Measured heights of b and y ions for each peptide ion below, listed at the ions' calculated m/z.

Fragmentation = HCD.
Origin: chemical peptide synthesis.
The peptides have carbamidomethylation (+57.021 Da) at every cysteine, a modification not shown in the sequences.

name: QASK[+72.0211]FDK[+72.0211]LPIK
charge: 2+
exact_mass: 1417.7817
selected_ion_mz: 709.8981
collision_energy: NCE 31
mz_array: [147.113, 357.250, 932.545, 200.103, 287.135, 785.477, 1132.661, 470.334, 260.197, 1290.730, 487.251, 566.834, 634.320, 1219.693, 670.450, 393.242, 375.177]
intensity_array: [999, 869, 387, 254, 196, 186, 158, 142, 125, 122, 105, 100, 68, 68, 43, 40, 22]
ion: ["y1", "y3", "y7", "b2", "b3", "y6", "y8", "y4", "y2", "y10", "b4", "y8^2", "b5", "y9", "y5", "y6^2", "b6^2"]

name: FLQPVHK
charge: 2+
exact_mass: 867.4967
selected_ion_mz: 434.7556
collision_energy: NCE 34
mz_array: [480.293, 284.172, 261.160, 383.240, 721.436, 147.113, 608.352, 389.218, 361.221, 240.650]
intensity_array: [999, 915, 248, 194, 159, 150, 74, 65, 17, 13]
ion: ["y4", "y2", "b2", "y3", "y6", "y1", "y5", "b3", "y6^2", "y4^2"]

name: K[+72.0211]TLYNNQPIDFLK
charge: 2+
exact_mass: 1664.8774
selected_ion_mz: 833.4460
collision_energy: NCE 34
mz_array: [732.429, 147.113, 302.171, 1251.637, 1088.573, 415.255, 522.292, 260.197, 1364.721, 407.265, 974.531, 1465.769, 860.488, 578.318]
intensity_array: [999, 604, 460, 419, 402, 395, 286, 271, 261, 241, 225, 94, 50, 43]
ion: ["y6", "y1", "b2", "y10", "y9", "b3", "y4", "y2", "y11", "y3", "y8", "y12", "y7", "b4"]

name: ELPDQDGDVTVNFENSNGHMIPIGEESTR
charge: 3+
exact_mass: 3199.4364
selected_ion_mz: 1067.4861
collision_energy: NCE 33
mz_array: [888.442, 791.389, 1001.526, 1116.521, 1016.463, 1132.567, 678.305, 175.119, 492.241, 1440.690, 363.199, 1065.997, 1326.647, 1252.080, 243.134, 1283.575, 1309.593, 1166.055, 959.442, 621.284]
intensity_array: [999, 262, 223, 132, 122, 113, 111, 97, 64, 57, 54, 48, 48, 46, 46, 45, 42, 37, 33, 28]
ion: ["y8", "y7", "y9", "y20^2", "y18^2", "y10", "y6", "y1", "y4", "y13", "y3", "y19^2", "y12", "y23^2", "b2", "b12", "y24^2", "y21^2", "y17^2", "y5"]

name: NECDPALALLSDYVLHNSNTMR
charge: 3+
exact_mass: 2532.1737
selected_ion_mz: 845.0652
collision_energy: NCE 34
mz_array: [1436.659, 859.384, 972.468, 244.093, 722.325, 1549.743, 1234.600, 1071.536, 867.436, 1349.627, 1008.023, 1662.827, 404.123, 775.375, 175.119, 831.917, 1733.864, 608.282, 923.978, 718.833, 519.150, 617.803, 959.496, 430.196, 486.738, 1065.536, 675.317, 521.250, 800.324, 306.159, 871.361, 1846.948, 407.207, 984.445, 687.240, 536.272]
intensity_array: [999, 965, 891, 578, 539, 531, 425, 371, 367, 340, 309, 296, 243, 239, 238, 237, 197, 193, 176, 160, 159, 128, 99, 99, 75, 66, 66, 49, 48, 45, 44, 40, 30, 29, 28, 26]
ion: ["y12", "y7", "y8", "b2", "y6", "y13", "y10", "y9", "y15^2", "y11", "y18^2", "y14", "b3", "y13^2", "y1", "y14^2", "y15", "y5", "y16^2", "y12^2", "b4", "y10^2", "y17^2", "y7^2", "y8^2", "y19^2", "y11^2", "y4", "b7", "y2", "b8", "y16", "y3", "b9", "b6", "y9^2"]

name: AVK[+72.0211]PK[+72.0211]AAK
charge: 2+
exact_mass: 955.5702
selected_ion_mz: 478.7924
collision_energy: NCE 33
mz_array: [586.356, 786.472, 393.740, 171.113, 289.187, 371.229, 489.303, 147.113, 218.150, 443.274, 370.221, 293.682, 885.540, 739.435]
intensity_array: [999, 406, 176, 126, 97, 96, 96, 51, 35, 23, 23, 20, 12, 6]
ion: ["y5", "y6", "y6^2", "b2", "y3", "b3", "y4", "y1", "y2", "y7^2", "b6^2", "y5^2", "y7", "b6"]

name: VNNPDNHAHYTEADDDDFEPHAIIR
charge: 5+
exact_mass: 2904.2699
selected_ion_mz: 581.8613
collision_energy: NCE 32
mz_array: [706.436, 353.722, 214.119, 175.119, 472.324, 835.478, 549.291, 305.195, 606.804, 664.318, 721.831, 757.350, 872.395, 500.223, 860.046, 491.777, 288.203, 401.287, 609.383, 789.832, 982.547, 873.365, 789.353, 1097.574, 425.214, 418.243, 732.319, 1057.974, 1212.601, 396.175, 388.172, 821.871, 953.926, 827.695, 696.800, 1022.456, 791.343, 654.284, 999.439, 236.150, 1442.655, 548.250, 1513.692, 847.346]
intensity_array: [999, 893, 470, 398, 343, 207, 202, 194, 188, 153, 131, 114, 109, 103, 103, 95, 93, 93, 91, 65, 57, 54, 48, 39, 35, 34, 30, 29, 29, 27, 21, 20, 18, 18, 17, 15, 11, 11, 10, 9, 7, 4, 4, 2]
ion: ["y6", "y6^2", "b2", "y1", "y4", "y7", "y9^2", "y5^2", "y10^2", "y11^2", "y12^2", "y13^2", "y15^2", "b9^2", "y22^3", "y8^2", "y2", "y3", "y5", "b14^2", "y8", "b23^3", "y20^3", "y9", "b4", "y7^2", "b13^2", "y18^2", "y10", "b7^2", "b10^3", "y14^2", "y16^2", "y21^3", "b12^2", "y17^2", "b7", "b6", "b9", "y6^3", "y12", "y14^3", "y13", "b15^2"]

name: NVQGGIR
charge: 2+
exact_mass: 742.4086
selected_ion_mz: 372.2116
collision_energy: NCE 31
mz_array: [530.305, 402.246, 175.119, 214.119, 345.224, 342.177, 315.190, 629.373, 288.203, 265.656, 399.199]
intensity_array: [999, 384, 226, 183, 96, 52, 47, 39, 18, 12, 6]
ion: ["y5", "y4", "y1", "b2", "y3", "b3", "y6^2", "y6", "y2", "y5^2", "b4"]

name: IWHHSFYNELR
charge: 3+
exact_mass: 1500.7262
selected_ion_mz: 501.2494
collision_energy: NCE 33
mz_array: [1065.511, 928.452, 531.289, 288.203, 694.352, 175.119, 533.259, 841.420, 601.789, 417.246, 437.230, 694.828, 300.171, 331.164, 661.320, 574.288, 404.698, 808.389, 287.648, 1202.570]
intensity_array: [999, 988, 621, 578, 550, 533, 328, 319, 302, 127, 127, 87, 70, 64, 56, 45, 29, 28, 22, 19]
ion: ["y8", "y7", "y4", "y2", "y5", "y1", "y8^2", "y6", "y9^2", "y3", "b3", "y10^2", "b2", "b5^2", "b5", "b4", "b6^2", "b6", "b4^2", "y9"]

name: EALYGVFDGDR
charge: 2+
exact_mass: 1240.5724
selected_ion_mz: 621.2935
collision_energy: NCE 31
mz_array: [765.353, 201.087, 928.416, 347.167, 609.263, 175.119, 708.331, 1041.500, 462.194, 534.256, 521.254, 477.234, 290.146, 780.393, 895.420, 464.712, 354.669, 1112.537, 556.772]
intensity_array: [999, 787, 721, 476, 442, 424, 190, 173, 118, 43, 31, 26, 21, 17, 12, 6, 6, 3, 2]
ion: ["y7", "b2", "y8", "y3", "y5", "y1", "y6", "y9", "y4", "b5", "y9^2", "b4", "y2", "b7", "b8", "y8^2", "y6^2", "y10", "y10^2"]

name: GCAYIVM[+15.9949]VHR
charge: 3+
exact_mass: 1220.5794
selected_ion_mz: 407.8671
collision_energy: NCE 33
mz_array: [175.119, 657.350, 558.282, 411.246, 312.178, 329.179, 664.312, 770.434, 385.721, 279.644, 156.593]
intensity_array: [999, 167, 104, 91, 86, 73, 67, 48, 27, 21, 13]
ion: ["y1", "y5", "y4", "y3", "y2", "y5^2", "b6", "y6", "y6^2", "y4^2", "y2^2"]

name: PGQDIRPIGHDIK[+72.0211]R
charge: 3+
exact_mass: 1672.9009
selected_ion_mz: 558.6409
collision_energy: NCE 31
mz_array: [175.119, 788.931, 638.878, 155.081, 696.391, 398.167, 760.421, 488.319, 536.288, 603.346, 283.140, 504.285, 582.336, 1007.563, 740.405, 370.706, 650.344, 382.706, 934.510, 334.180, 667.352, 797.426, 877.489]
intensity_array: [999, 218, 172, 101, 67, 67, 63, 61, 51, 45, 40, 34, 21, 18, 17, 16, 13, 10, 10, 9, 7, 6, 4]
ion: ["y1", "y13^2", "y10^2", "b2", "y11^2", "b4", "y12^2", "y3", "b10^2", "y4", "b3", "y8^2", "y9^2", "y8", "y5", "y5^2", "b12^2", "b7^2", "b9", "b6^2", "b6", "y6", "b8"]

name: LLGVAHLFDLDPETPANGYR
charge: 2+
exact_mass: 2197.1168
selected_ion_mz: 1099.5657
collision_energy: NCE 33
mz_array: [1004.480, 591.361, 1494.686, 778.384, 704.445, 677.337, 1194.652, 1232.591, 284.197, 1347.618, 1607.770, 1119.506, 175.119, 966.541, 227.175, 1744.829, 872.918, 986.482, 454.302, 395.204, 1815.866, 851.514, 383.265, 1079.625, 908.437]
intensity_array: [999, 189, 179, 122, 114, 113, 105, 88, 85, 83, 80, 78, 74, 65, 53, 44, 35, 31, 25, 22, 22, 21, 17, 16, 15]
ion: ["y9", "b6", "y13", "y7", "b7", "y6", "b11", "y11", "b3", "y12", "y14", "y10", "y1", "b9", "b2", "y15", "y15^2", "y18^2", "b5", "y3", "y16", "b8", "b4", "b10", "y16^2"]

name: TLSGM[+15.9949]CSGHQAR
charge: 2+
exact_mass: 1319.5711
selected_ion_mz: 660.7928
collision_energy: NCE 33
mz_array: [175.119, 215.139, 374.215, 246.156, 568.295, 302.171]
intensity_array: [999, 315, 300, 291, 151, 71]
ion: ["y1", "b2", "y3", "y2", "y5", "b3"]